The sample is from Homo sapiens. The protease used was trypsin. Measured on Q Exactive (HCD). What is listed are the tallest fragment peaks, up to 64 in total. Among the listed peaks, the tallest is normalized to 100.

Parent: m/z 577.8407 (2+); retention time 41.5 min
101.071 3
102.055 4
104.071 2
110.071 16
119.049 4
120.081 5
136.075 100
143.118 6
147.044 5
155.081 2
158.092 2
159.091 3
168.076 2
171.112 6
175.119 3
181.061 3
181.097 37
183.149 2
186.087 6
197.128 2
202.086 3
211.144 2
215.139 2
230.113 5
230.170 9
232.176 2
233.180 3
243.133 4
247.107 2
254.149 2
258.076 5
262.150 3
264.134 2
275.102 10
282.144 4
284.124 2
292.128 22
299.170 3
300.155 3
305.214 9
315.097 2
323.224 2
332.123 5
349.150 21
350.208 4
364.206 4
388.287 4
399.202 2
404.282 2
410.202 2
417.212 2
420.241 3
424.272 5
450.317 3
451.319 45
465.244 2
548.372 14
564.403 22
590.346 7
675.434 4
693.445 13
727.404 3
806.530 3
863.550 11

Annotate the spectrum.
immonium Q 101.071
immonium E 102.055
immonium Y 136.075
internal GL-CO 143.118
internal QG-CO 158.092
internal GL 171.112
internal QG 186.087
internal LE-CO 215.139
internal LE 243.133
a2 264.134
b2-NH3 275.102
internal GLE-H2O 282.144
b2 292.128
internal QGL 299.170
internal GLE 300.155
intact tag 305.214
b3-NH3 332.123
b3 349.150
y1 451.319
y2 564.403
y3-H2O 675.434
y3 693.445
y4 806.530
y5 863.550

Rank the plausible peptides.
YQGLEIK[+304.2071]
Match confidence: almost certain, 98%
Alternatives: none in contention

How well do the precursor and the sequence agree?
The m/z calculates to 577.8407, so the error is +0.1 ppm.